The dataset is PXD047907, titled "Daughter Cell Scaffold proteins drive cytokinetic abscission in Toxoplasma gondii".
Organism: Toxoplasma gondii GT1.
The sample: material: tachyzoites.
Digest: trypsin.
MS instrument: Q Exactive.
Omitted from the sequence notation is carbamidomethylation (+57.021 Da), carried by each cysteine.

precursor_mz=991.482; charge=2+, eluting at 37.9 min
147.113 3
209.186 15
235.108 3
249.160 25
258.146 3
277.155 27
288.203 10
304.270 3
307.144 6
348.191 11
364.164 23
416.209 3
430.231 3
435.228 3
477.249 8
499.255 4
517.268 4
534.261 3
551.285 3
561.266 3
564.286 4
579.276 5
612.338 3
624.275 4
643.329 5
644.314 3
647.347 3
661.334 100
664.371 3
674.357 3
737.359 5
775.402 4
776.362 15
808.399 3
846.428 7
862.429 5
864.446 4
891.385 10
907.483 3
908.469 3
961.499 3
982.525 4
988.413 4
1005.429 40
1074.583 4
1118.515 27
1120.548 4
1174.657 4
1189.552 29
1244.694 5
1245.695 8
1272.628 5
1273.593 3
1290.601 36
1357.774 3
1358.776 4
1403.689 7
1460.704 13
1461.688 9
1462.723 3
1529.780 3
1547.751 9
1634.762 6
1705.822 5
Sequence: LYASSGLTAINDDPSLGCK (prob. 99%)
Modifications: only the fixed ones; Molecular formula: C84H136N22O31S; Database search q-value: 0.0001; Protein: MIC2-associated protein M2AP (TGGT1_214940, A0A125YM06); Residues: 209-227; Organism: Toxoplasma gondii; Precursor neutral mass: 1980.949 Da; Residues whose order the peaks leave open: L1-Y2
What each peak is:
| m/z | ion |
|---|---|
| 147.113 | y1+ |
| 235.108 | internal YA |
| 249.160 | a2+ |
| 258.146 | internal SGL |
| 277.155 | b2+ |
| 307.144 | y2+ |
| 348.191 | b3+ |
| 364.164 | y3+ |
| 435.228 | b4+ |
| 477.249 | y4+ |
| 551.285 | a6+ |
| 561.266 | b6-H2O+ |
| 564.286 | y5+ |
| 579.276 | b6+ |
| 643.329 | y6-H2O+ |
| 644.314 | y6-NH3+ |
| 661.334 | y6+ |
| 674.357 | b7-H2O+ |
| 775.402 | b8-H2O+ |
| 776.362 | y7+ |
| 846.428 | b9-H2O+ |
| 864.446 | b9+ |
| 891.385 | y8+ |
| 988.413 | y9-NH3+ |
| 1005.429 | y9+ |
| 1118.515 | y10+ |
| 1189.552 | y11+ |
| 1290.601 | y12+ |
| 1403.689 | y13+ |
| 1460.704 | y14+ |
| 1547.751 | y15+ |
| 1634.762 | y16+ |
| 1705.822 | y17+ |